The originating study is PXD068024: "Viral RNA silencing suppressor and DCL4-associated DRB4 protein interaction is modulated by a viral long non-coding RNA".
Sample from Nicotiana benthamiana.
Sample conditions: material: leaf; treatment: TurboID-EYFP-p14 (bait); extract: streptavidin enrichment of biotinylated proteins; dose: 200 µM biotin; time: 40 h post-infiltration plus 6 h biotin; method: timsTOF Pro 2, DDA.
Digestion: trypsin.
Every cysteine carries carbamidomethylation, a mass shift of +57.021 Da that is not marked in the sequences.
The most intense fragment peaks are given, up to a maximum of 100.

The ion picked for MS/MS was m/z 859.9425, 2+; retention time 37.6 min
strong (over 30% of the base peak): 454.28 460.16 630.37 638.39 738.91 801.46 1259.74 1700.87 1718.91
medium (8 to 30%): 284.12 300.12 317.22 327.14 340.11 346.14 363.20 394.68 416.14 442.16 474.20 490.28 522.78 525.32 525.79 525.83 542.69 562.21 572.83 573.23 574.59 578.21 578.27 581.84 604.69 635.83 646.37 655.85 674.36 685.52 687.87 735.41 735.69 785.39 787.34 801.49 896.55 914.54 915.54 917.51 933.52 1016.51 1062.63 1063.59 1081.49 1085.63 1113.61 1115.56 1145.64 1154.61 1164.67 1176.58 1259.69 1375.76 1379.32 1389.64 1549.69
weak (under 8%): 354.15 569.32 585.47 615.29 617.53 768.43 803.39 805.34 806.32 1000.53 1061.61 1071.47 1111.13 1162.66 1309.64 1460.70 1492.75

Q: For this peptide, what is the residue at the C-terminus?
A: Lysine, K.

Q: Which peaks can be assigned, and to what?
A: 317.22 -> y3 +GLK | 454.28 -> y4 +H | 525.32 -> y5 +A | 638.39 -> y6 +L | 801.46 -> y7 +Y | 914.54 -> y8 +L | 1061.61 -> y9 +F | 1162.66 -> y10 +T | 581.84 -> y10(2+) | 1259.74 -> y11 +P | 630.37 -> y11(2+) | 687.87 -> y12(2+) +D | 460.16 -> b5 | 805.34 -> b8 +PTF | 1081.49 -> b10 +LY | 1145.64 -> y10-NH3 | 572.83 -> y10-H2O(2+) | 327.14 -> b4-H2O | 442.16 -> b5-H2O | 787.34 -> b8-H2O | 735.41 -> int(PTFLYL)

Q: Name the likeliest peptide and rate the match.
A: DGATDPTFLYLAHGLK
Confidence: 99%